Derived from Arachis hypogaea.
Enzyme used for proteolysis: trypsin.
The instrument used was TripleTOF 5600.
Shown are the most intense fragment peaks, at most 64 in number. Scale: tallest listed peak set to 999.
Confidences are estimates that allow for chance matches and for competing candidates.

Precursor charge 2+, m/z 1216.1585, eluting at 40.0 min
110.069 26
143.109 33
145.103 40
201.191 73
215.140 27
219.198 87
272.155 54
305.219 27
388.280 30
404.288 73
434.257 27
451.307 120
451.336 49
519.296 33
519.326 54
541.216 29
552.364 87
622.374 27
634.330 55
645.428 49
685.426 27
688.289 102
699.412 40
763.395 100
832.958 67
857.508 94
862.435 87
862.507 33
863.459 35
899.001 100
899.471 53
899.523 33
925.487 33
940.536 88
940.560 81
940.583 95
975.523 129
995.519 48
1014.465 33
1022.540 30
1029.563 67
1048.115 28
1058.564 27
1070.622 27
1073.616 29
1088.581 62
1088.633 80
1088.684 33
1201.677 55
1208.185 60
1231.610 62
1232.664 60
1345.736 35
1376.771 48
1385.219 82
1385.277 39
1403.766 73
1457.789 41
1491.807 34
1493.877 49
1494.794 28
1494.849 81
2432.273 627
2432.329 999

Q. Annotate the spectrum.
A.
- 552.364: y2 +TK[+304.2054]
- 857.508: y5 +GTF
- 404.288: b1 +[+304.2054]-V
- 634.330: b3 +N[+0.9840]D
- 862.435: b5 +EV
- 975.523: b6 +L
- 1088.633: b7 +L
- 1201.677: b8 +L
- 1403.766: b10 +SD
- 1070.622: b7-H2O

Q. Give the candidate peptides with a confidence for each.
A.
1. [+304.2054]-VN[+0.9840]DEVLLLSDGNGTFTK[+304.2054] (confidence 98%)